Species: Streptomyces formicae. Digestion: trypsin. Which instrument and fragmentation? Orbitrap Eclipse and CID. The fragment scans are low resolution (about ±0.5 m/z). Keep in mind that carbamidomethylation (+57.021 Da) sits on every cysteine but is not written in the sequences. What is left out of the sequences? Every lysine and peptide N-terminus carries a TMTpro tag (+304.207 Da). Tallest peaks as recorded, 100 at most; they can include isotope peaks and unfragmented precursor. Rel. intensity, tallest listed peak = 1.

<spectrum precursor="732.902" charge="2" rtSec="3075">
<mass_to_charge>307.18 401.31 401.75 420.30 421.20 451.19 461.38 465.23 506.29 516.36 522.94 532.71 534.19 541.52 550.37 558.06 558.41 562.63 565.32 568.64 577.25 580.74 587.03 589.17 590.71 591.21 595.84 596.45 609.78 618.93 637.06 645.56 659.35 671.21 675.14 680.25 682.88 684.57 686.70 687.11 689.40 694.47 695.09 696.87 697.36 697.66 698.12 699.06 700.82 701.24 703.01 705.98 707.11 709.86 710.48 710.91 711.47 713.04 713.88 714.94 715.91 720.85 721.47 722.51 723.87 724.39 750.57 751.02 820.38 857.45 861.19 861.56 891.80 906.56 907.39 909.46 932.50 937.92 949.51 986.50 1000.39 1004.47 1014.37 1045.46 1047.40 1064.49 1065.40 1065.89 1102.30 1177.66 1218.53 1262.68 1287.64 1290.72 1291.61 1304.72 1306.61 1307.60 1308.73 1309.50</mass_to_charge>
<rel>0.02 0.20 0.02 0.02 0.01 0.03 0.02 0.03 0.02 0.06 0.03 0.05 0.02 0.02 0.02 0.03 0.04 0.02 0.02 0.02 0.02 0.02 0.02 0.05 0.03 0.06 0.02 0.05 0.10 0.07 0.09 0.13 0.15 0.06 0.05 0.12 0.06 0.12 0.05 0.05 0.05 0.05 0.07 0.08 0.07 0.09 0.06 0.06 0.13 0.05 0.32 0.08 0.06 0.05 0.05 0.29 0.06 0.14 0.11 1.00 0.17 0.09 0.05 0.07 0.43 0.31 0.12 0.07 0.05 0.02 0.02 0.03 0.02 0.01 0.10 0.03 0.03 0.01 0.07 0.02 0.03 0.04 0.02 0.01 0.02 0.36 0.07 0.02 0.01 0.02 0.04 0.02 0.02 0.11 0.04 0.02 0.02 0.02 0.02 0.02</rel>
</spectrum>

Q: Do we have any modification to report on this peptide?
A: No.

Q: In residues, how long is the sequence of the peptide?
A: Residues: 9.

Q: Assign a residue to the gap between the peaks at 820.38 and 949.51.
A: The residue mass of glutamate (E) is 129.04, which matches the gap of 129.13.

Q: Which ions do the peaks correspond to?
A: 401.31 (y3 +LLR); 516.36 (y4 +D); 645.56 (y5 +E); 1004.47 (y8 +ETE); 461.38 (b1 +R); 820.38 (b4 +ETE); 949.51 (b5 +E); 1064.49 (b6 +D); 1290.72 (b8 +LL); 932.50 (b5-17); 723.87 (p-18^2+); 1065.40 (b6 isotope); 1291.61 (b8 isotope)

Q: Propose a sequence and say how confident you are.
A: RETEEDLLR [high, 99%]

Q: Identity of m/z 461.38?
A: m/z 461.38 represents b1, namely the first residue (R), charge 1+.

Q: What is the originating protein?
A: Diaminopimelate decarboxylase (lysA, A0A291QFJ8), residues 451 to 459.